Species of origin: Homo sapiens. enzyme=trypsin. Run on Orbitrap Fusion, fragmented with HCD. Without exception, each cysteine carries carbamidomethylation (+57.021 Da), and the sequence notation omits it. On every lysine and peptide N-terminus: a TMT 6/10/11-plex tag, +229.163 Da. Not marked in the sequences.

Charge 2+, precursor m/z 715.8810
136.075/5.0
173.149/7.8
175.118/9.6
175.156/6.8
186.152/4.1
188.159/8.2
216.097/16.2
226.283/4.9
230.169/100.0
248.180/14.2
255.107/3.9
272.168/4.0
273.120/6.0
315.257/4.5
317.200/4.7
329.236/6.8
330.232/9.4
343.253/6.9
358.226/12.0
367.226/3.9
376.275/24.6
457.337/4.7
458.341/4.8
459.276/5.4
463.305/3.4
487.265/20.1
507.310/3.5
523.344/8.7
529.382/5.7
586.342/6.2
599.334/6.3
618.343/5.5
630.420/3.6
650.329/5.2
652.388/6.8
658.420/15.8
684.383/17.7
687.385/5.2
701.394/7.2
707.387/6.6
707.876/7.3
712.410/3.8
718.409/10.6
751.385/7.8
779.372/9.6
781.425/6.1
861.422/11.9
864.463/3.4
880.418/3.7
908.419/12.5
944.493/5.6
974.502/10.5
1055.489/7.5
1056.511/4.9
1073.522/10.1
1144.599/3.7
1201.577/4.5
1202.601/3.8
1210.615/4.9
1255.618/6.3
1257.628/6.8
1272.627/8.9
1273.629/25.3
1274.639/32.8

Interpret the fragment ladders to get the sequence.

The precursor appears at m/z 715.8810 with charge 2+; its neutral mass is 1429.747 Da.

y ions read from the C-terminal end; the starting point is water plus a proton (19.018):
y1 376.275: +357.257 = K(+229.16)
y2 523.344: +147.069 = F
y3 652.388: +129.044 = E
y4 781.425: +129.037 = E
y5 944.493: +163.068 = Y
y6 1073.522: +129.029 = E
Interval from the last y ion to the full peptide (MH+): 357.23 = Q with the terminal +229.16

b fragments, read from the N-terminus, starting with one proton (1.007):
b1 358.226: +357.219 = Q with the terminal +229.16
b2 487.265: +129.039 = E
b3 650.329: +163.064 = Y
b4 779.372: +129.043 = E
b5 908.419: +129.047 = E
b6 1055.489: +147.070 = F
From the last b ion up to MH+ less water: 357.26 = K(+229.16)

Assigned peptide QEYEEFK, theoretical mass 1429.749 Da.

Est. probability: 99%
Fragment assignments:
136.075 Imm-Y
230.169 whole tag
330.232 a(1)
358.226 b(1)
376.275 y(1)
459.276 a(2)
487.265 b(2)
523.344 y(2)
650.329 b(3)
652.388 y(3)
779.372 b(4)
781.425 y(4)
880.418 a(5)
908.419 b(5)
944.493 y(5)
1055.489 b(6)
1056.511 y(6)-NH3
1073.522 y(6)